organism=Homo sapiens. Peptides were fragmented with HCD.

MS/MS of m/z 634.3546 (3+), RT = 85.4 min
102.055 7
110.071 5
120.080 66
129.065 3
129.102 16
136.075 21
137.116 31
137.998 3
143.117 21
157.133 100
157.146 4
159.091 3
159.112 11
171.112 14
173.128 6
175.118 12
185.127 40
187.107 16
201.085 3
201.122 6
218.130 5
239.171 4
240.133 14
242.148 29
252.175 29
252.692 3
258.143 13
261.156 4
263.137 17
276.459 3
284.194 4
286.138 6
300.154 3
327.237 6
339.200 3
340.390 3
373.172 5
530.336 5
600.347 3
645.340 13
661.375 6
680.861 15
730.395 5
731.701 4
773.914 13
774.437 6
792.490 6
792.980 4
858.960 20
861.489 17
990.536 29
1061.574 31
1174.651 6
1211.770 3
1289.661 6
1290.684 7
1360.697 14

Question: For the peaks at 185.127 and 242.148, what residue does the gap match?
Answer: Subtraction gives 57.021, which matches the residue mass of glycine (G) (57.021).

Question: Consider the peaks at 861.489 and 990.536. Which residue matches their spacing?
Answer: The separation is 129.047, consistent with glutamate (E) at residue mass 129.043.

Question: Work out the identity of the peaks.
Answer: 175.118 [y1 +R] | 530.336 [y4 +KNL] | 661.375 [y5 +M] | 861.489 [y7 +SI] | 990.536 [y8 +E] | 1061.574 [y9 +A] | 1174.651 [y10 +L] | 645.340 [y11++ +D] | 680.861 [y12++ +A] | 730.395 [y13++ +V] | 773.914 [y14++ +S] | 858.960 [y16++ +GL] | 185.127 [b2 +AI] | 242.148 [b3 +G] | 157.133 [a2] | 143.117 [internal IG-CO] | 159.112 [internal SV-CO] | 171.112 [internal IG] | 173.128 [internal LS-CO] | 187.107 [internal SV] | 201.085 [internal AE] | 201.122 [internal LS] | 240.133 [internal GLS-H2O] | 258.143 [internal GLS] | 284.194 [internal IGL] | 286.138 [internal VAD] | 300.154 [internal ADL] | 102.055 [Imm-E]

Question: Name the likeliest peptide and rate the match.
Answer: AIGLSVADLAESIMKNLR (99%)

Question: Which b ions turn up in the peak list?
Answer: b2 and b3.